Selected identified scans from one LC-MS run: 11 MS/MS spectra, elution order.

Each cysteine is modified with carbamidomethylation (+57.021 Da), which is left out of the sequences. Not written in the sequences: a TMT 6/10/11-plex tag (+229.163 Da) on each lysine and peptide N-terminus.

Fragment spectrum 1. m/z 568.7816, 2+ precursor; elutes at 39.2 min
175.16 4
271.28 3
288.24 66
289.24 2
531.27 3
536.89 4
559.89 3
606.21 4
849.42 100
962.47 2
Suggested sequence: SCEAGDIR 90%
Modifications: only the fixed ones; Theoretical neutral mass: 1135.5495 Da; Residues the ladder does not order: S1-E3, A4-D6
Peak identities: y1 175.16 | y2 288.24 | y5 531.27 | b3 606.21 | b6 849.42 | b7 962.47 | y2-NH3 271.28 | parent-H2O++ 559.89

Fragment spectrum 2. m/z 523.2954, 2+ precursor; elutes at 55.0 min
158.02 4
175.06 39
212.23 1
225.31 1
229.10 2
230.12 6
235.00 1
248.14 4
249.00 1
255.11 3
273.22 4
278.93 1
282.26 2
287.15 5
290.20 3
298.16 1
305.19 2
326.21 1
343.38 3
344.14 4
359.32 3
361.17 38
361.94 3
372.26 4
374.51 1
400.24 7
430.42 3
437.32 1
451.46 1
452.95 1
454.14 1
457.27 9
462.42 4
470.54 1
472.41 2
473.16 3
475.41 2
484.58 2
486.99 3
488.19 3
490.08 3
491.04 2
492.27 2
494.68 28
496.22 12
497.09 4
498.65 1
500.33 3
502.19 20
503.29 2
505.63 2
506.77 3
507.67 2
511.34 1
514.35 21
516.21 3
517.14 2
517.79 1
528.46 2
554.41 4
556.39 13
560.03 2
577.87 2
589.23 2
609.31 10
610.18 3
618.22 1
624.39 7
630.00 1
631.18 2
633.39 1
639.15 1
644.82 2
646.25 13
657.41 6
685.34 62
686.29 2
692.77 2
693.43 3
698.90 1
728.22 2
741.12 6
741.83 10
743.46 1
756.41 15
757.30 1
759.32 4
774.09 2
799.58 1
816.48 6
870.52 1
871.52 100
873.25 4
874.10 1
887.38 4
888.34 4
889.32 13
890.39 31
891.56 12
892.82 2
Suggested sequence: GLGVEADR 99%
Modifications: only the fixed ones; Theoretical neutral mass: 1044.5767 Da; Residues the ladder does not order: none
Peak identities: y1 175.06 | y2 290.20 | y3 361.17 | y6 646.25 | y7 759.32 | b1 287.15 | b2 400.24 | b3 457.27 | b4 556.39 | b5 685.34 | b6 756.41 | b7 871.52 | y1-NH3 158.02 | y3-NH3 344.14 | y4-NH3 473.16 | a2 372.26 | a5 657.41 | parent-H2O++ 514.35 | b5 isotope 686.29 | b6 isotope 757.30

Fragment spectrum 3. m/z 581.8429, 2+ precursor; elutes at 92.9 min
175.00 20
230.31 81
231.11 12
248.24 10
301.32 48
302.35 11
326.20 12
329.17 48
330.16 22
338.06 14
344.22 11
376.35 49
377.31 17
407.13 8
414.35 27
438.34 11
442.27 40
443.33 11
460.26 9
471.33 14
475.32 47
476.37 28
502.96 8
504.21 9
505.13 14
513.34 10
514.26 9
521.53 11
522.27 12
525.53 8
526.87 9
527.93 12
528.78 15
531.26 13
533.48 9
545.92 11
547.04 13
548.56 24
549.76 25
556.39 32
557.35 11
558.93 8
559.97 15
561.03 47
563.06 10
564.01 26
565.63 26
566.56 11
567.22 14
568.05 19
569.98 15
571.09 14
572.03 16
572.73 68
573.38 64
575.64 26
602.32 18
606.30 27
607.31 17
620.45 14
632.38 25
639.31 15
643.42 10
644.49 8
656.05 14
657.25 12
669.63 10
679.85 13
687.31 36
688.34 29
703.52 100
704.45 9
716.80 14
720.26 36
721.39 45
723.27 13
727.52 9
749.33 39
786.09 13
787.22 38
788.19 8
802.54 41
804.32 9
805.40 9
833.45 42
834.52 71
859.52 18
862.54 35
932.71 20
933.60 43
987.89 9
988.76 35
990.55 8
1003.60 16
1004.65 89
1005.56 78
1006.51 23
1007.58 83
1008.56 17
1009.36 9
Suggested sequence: ALFAAVGER 99%
Modifications: only the fixed ones; Theoretical neutral mass: 1161.6709 Da; Residues the ladder does not order: none
Peak identities: y1 175.00 | y4 460.26 | y5 531.26 | y6 602.32 | y7 749.33 | y8 862.54 | b1 301.32 | b2 414.35 | b4 632.38 | b5 703.52 | b6 802.54 | b7 859.52 | b8 988.76 | y3-NH3 344.22 | a3 533.48 | parent-H2O++ 572.73 | b5 isotope 704.45

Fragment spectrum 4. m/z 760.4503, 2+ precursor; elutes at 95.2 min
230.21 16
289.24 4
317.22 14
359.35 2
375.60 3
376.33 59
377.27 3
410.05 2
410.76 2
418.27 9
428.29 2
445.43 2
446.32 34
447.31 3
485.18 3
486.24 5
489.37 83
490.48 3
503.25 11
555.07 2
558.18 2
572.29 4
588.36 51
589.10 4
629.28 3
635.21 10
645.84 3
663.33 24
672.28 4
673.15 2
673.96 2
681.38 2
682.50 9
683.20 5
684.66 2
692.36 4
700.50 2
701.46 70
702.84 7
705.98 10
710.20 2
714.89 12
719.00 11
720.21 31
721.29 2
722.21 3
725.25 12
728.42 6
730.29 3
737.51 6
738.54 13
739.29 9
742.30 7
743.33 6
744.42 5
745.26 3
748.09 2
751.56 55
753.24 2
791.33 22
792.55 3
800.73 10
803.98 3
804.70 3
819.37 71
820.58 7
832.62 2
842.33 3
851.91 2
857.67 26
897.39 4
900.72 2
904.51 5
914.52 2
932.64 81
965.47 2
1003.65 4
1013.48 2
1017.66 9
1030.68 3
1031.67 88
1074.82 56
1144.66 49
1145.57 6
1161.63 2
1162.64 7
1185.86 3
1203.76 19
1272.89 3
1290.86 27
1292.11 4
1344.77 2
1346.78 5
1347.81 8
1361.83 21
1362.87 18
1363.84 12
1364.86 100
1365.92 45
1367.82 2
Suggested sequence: SEGCGVLVLK 99%
Modifications: only the fixed ones; Theoretical neutral mass: 1518.8845 Da; Residues the ladder does not order: none
Peak identities: y1 376.33 | y2 489.37 | y3 588.36 | y4 701.46 | y5 800.73 | y6 857.67 | y7 1017.66 | y8 1074.82 | y9 1203.76 | b1 317.22 | b2 446.32 | b3 503.25 | b4 663.33 | b5 720.21 | b6 819.37 | b7 932.64 | b8 1031.67 | b9 1144.66 | y1-NH3 359.35 | b2-H2O 428.29 | b7-H2O 914.52 | b8-H2O 1013.48 | a1 289.24 | a2 418.27 | a5 692.36 | a7 904.51 | parent-H2O++ 751.56 | y1 isotope 377.27 | b2 isotope 447.31 | y2 isotope 490.48 | b5 isotope 721.29 | b9 isotope 1145.57

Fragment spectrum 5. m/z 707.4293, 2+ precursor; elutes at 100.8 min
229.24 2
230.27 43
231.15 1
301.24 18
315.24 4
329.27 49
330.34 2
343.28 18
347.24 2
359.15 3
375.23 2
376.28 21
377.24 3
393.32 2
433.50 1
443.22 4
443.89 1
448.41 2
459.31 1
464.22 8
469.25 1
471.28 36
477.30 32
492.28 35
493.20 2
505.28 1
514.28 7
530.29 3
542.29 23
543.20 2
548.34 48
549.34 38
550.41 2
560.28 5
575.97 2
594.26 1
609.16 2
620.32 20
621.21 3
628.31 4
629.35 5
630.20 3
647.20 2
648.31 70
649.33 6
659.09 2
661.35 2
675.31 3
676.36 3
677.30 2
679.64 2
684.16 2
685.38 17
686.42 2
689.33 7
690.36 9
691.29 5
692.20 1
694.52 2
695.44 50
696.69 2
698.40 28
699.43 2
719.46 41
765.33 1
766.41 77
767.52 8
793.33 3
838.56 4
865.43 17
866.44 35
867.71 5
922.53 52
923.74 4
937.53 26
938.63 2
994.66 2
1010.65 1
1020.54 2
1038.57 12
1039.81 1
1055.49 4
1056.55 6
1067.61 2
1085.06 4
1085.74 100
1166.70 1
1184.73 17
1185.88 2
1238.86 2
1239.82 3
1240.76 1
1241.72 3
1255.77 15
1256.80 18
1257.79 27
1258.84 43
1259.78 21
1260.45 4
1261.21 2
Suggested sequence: VYGVAFATK 99%
Modifications: only the fixed ones; Theoretical neutral mass: 1412.8433 Da; Residues the ladder does not order: none
Peak identities: y1 376.28 | y2 477.30 | y3 548.34 | y4 695.44 | y5 766.41 | y6 865.43 | y7 922.53 | y8 1085.74 | b1 329.27 | b2 492.28 | b4 648.31 | b5 719.46 | b6 866.44 | b7 937.53 | b8 1038.57 | y1-NH3 359.15 | y3-H2O 530.29 | y8-H2O 1067.61 | a1 301.24 | a2 464.22 | a4 620.32 | a6 838.56 | parent-H2O++ 698.40 | y1 isotope 377.24 | b2 isotope 493.20 | b4 isotope 649.33 | y5 isotope 767.52 | b7 isotope 938.63

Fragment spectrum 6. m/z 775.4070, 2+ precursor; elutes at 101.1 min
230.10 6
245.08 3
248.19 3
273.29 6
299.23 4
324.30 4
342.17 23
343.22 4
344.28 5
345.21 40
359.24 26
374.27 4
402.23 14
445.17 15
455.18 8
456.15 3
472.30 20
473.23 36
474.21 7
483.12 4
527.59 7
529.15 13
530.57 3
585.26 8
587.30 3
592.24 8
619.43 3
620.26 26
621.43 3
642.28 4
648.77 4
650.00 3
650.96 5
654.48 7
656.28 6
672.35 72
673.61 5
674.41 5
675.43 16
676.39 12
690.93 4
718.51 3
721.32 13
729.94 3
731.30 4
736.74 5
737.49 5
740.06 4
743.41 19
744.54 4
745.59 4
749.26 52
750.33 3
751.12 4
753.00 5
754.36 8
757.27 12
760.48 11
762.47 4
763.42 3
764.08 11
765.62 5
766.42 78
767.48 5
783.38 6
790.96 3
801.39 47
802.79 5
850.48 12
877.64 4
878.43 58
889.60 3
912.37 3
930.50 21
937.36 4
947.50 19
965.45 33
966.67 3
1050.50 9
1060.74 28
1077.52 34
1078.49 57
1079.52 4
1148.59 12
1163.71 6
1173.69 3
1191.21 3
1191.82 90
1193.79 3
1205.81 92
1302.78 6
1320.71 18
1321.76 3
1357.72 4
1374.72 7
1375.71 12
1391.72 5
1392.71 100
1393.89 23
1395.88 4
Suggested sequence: DGAFEESILPSR 99%
Modifications: only the fixed ones; Theoretical neutral mass: 1548.7987 Da; Residues the ladder does not order: P10-S11
Peak identities: y3 359.24 | y4 472.30 | y5 585.26 | y6 672.35 | y7 801.39 | y8 930.50 | y9 1077.52 | y10 1148.59 | y11 1205.81 | b1 345.21 | b2 402.23 | b3 473.23 | b4 620.26 | b5 749.26 | b6 878.43 | b7 965.45 | b8 1078.49 | b11 1375.71 | y2-NH3 245.08 | y3-NH3 342.17 | y6-H2O 654.48 | y7-H2O 783.38 | b5-H2O 731.30 | b7-H2O 947.50 | b9-H2O 1173.69 | b11-H2O 1357.72 | a2 374.27 | a3 445.17 | a4 592.24 | a5 721.32 | a8 1050.50 | parent-H2O++ 766.42 | b3 isotope 474.21 | b4 isotope 621.43 | b5 isotope 750.33 | b8 isotope 1079.52

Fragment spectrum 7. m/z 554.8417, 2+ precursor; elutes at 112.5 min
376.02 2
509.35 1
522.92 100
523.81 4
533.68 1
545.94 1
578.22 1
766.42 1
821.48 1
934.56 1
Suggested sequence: ILFM(+15.99)ALR 90%
Modifications: oxidation on M4; Theoretical neutral mass: 1107.6677 Da; Residues the ladder does not order: I1-A5
Peak identities: b5 821.48 | b6 934.56

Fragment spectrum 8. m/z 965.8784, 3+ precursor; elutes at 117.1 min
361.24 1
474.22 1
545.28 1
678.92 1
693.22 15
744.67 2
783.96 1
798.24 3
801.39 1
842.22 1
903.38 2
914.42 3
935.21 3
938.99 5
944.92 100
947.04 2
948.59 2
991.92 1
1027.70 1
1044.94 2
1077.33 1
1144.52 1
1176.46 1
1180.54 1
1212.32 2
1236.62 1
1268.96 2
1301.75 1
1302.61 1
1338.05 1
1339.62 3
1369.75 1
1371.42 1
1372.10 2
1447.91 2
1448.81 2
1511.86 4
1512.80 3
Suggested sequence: MLAAQGLIKPISVNSSQM(+15.99)IYTR 90%
Modifications: oxidation on M18; Theoretical neutral mass: 2894.6128 Da; Residues the ladder does not order: M1-I8, P10-I11, S12-R22
Peak identities: y13 1511.86 | y14++ 935.21 | b9++ 693.22 | b11++ 798.24 | y13 isotope 1512.80

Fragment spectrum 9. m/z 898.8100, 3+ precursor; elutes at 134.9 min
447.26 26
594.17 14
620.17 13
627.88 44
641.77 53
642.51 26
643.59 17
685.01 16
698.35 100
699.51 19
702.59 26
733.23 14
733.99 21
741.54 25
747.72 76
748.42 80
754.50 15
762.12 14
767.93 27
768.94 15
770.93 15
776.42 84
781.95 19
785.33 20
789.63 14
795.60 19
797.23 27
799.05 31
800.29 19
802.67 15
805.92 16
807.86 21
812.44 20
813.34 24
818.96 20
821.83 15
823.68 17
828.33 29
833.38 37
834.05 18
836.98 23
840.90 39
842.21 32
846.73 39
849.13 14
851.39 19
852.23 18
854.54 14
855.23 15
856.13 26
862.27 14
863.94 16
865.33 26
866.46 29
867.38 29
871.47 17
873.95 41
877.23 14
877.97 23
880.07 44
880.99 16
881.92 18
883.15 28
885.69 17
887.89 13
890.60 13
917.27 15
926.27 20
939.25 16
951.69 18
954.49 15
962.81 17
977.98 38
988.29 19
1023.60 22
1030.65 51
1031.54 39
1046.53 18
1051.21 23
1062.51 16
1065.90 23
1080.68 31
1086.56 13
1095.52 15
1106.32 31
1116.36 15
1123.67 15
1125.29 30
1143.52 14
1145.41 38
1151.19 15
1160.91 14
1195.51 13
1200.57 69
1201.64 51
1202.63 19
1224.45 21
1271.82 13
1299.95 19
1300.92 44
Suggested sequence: TTVWAQNDHLVGICEFFAK 99%
Modifications: only the fixed ones; Theoretical neutral mass: 2693.4041 Da; Residues the ladder does not order: T1-D8, I13-E15, A18-K19
Peak identities: y2 447.26 | y4 741.54 | y7 1143.52 | y8 1200.57 | b8 1145.41 | b9++ 641.77 | b10++ 698.35 | b11++ 747.72 | b12++ 776.42 | b15++ 977.98 | b16++ 1051.21 | y12++ or b13++ 833.38 | y6 or b7 1030.65 | y8 isotope 1201.64

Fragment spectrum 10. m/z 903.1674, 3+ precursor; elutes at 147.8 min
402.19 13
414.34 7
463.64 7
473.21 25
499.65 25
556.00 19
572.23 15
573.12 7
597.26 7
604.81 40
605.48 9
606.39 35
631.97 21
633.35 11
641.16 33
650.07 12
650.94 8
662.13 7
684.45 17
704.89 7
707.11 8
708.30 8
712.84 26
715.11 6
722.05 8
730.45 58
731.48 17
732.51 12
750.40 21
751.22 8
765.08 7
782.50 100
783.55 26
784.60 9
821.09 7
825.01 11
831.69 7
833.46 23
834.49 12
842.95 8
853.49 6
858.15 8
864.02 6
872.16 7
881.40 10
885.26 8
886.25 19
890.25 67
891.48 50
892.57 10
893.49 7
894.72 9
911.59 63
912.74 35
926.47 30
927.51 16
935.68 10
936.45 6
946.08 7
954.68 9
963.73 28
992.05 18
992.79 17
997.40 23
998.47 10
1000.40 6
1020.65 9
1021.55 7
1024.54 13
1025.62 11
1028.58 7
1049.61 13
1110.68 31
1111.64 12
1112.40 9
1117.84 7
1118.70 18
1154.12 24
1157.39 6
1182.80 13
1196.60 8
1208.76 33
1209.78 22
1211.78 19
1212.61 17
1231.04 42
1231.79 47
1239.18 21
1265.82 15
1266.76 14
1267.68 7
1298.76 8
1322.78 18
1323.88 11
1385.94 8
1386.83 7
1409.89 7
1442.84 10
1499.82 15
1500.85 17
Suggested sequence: EGSGGLPVALTSSGGPSLEPIVAGLGR 99%
Modifications: only the fixed ones; Theoretical neutral mass: 2706.4755 Da; Residues the ladder does not order: E1-L6, P7-V8, A9-L10, P20-I21, G24-L25, G26-R27
Peak identities: y4 402.19 | y5 473.21 | y6 572.23 | y8 782.50 | y9 911.59 | y10 1024.54 | y11 1111.64 | y12 1208.76 | y12++ 604.81 | y13 1265.82 | y13++ 633.35 | y14 1322.78 | y14++ 662.13 | y15 1409.89 | b6 730.45 | b8 926.47 | b10 1110.68 | b11 1211.78 | b11++ 606.39 | b12 1298.76 | b14 1442.84 | b14++ 722.05 | b15 1499.82 | b15++ 750.40 | b19++ 963.73 | b23++ 1154.12 | b25++ 1239.18 | b13-H2O++ 684.45 | b17-H2O++ 833.46 | b18-H2O++ 890.25 | b19-H2O++ 954.68 | y6 isotope 573.12 | b6 isotope 731.48 | y8 isotope 783.55 | y9 isotope 912.74 | b8 isotope 927.51 | y12 isotope 1209.78 | b11 isotope 1212.61 | y13 isotope 1266.76 | y14 isotope 1323.88 | b15 isotope 1500.85

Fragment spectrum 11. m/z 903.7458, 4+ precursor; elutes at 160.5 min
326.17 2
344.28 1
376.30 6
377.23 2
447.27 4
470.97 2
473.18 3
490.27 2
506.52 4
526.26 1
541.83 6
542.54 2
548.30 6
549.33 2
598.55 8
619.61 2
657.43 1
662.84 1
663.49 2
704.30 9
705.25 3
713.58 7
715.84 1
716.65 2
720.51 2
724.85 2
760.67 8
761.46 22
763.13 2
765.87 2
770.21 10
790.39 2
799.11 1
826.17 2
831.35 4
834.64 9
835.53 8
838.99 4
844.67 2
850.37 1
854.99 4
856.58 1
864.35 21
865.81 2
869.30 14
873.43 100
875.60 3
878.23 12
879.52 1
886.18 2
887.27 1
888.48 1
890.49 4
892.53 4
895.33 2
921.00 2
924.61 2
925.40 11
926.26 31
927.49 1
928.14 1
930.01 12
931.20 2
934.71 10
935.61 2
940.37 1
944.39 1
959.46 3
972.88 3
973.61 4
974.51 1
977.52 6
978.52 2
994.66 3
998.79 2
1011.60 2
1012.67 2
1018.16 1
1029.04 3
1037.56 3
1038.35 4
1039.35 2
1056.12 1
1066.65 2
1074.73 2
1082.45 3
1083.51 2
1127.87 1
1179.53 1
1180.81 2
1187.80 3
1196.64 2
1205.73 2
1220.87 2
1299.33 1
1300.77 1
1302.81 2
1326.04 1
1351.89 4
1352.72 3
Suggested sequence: QAGGPSAAAAALETLESLPPTAAATATATATATAK 90%
Modifications: only the fixed ones; Theoretical neutral mass: 3610.9460 Da; Residues the ladder does not order: Q1-A8, E13-L15, P19-A28, T29-A30, T31-A32
Peak identities: y1 376.30 | y2 447.27 | y3 548.30 | y5 720.51 | y7 892.53 | y17++ 873.43 | y18++ 930.01 | y20++ 1037.56 | b8 869.30 | b10 1011.60 | b11 1082.45 | b12++ 598.55 | b16++ 834.64 | b17++ 878.23 | b18++ 934.71 | b18-H2O++ 925.40 | b15++ or a7 770.21 | y17-H2O++ or y17-NH3++ 864.35 | y3 isotope 549.33 | b11 isotope 1083.51

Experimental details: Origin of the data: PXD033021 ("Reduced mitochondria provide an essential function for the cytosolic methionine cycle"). Sample organism: Paratrimastix pyriformis. Conditions of this sample: material: cells; tmt channels: differential centrifugation subcellular fractions (LOPIT). Digestion of the proteins employed trypsin. Fragmentation: CID; instrument: Orbitrap Fusion. Fragment masses are of low resolution, good to about 0.5 m/z.